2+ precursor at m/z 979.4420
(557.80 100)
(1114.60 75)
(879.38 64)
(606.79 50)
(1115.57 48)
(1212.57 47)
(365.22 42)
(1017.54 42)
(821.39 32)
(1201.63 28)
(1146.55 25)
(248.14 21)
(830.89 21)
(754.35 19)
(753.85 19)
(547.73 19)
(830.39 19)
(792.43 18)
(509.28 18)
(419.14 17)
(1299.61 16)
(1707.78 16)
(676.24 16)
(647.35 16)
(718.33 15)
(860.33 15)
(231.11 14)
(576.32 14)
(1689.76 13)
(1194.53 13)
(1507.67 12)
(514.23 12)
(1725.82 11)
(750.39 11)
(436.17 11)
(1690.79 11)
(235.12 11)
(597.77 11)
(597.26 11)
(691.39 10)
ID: LSPPYSS(ph)PQEFAQDVGR
Assignment confidence: 35%
Runners-up: LSPPYS(ph)SPQEFAQDVGR (10%)
What each peak is (top candidate): 830.39: y15-H3PO4(2+); 830.89: y15-H3PO4(2+) M+1; 879.38: y15(2+); 1146.55: y10

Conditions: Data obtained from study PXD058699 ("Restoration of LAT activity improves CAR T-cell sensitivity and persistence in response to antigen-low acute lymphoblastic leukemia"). The sample derives from Homo sapiens. Sample details: strain: Jurkat (CD22BBz CAR clone) co-incubated with NALM6; material: cells; time: 15 min co-incubation; extract: phosphopeptides (TiO2 and Fe-NTA enrichment); fraction: high pH fraction 11. enzyme=trypsin. These are HCD spectra acquired on Q Exactive HF-X.